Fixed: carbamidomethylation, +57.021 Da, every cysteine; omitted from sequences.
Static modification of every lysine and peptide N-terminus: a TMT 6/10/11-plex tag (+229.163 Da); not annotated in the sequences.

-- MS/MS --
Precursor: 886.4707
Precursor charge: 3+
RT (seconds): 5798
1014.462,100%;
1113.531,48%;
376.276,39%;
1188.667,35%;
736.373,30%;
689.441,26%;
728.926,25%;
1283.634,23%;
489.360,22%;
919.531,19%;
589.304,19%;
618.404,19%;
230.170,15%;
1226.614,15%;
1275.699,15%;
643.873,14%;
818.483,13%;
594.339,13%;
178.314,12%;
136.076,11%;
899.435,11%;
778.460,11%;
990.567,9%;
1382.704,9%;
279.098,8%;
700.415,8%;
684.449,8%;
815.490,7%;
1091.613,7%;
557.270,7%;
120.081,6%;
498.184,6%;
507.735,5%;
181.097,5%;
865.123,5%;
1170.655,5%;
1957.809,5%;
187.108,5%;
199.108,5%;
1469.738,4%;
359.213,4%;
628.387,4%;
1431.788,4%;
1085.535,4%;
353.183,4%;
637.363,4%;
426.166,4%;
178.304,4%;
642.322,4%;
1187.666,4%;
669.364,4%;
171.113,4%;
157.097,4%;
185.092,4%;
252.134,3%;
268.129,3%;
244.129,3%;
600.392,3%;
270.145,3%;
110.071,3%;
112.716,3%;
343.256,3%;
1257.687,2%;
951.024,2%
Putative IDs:
1. ETEFYDVLGVSPTATEAEIK (prob. 0.99)
Formula: C114[13C]8H191N23[15N]2O40; Source protein: DNAJ heat shock N-terminal domain-containing protein (At1g21080, F4HWD5); Residues: 4-23; Neutral mass: 2656.390 Da; Order not shown by the fragments: T2-E3
Marked peaks: Imm-F (120.081); Imm-Y (136.076); internal GV (157.097); internal LG (171.113); internal PT-H2O (181.097); internal SP (185.092); internal VS (187.108); internal PT (199.108); cleaved tag (230.170); internal GVS (244.129); internal PTA-H2O (252.134); internal PTA (270.145); internal YD (279.098); b1 (359.213); y1 (376.276); internal FYD (426.166); y2 (489.360); b3 (589.304); y3-H2O (600.392); y3 (618.404); y4 (689.441); b4 (736.373); y5 (818.483); b5 (899.435); y6 (919.531); y7 (990.567); b6 (1014.462); a7 (1085.535); y8 (1091.613); b7 (1113.531); y9-H2O (1170.655); y9 (1188.667); b8 (1226.614); y10-H2O (1257.687); y10 (1275.699); b9 (1283.634); b10 (1382.704); y12 (1431.788); b11 (1469.738)

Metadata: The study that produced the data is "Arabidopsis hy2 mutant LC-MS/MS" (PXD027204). Source species: Arabidopsis thaliana. Sample details: strain: Col-4; material: seedlings; genotype: wild type; medium: half-strength Murashige and Skoog, 1% sucrose, agar; fraction: 5. The protease used was trypsin. These are HCD spectra acquired on Orbitrap Fusion Lumos.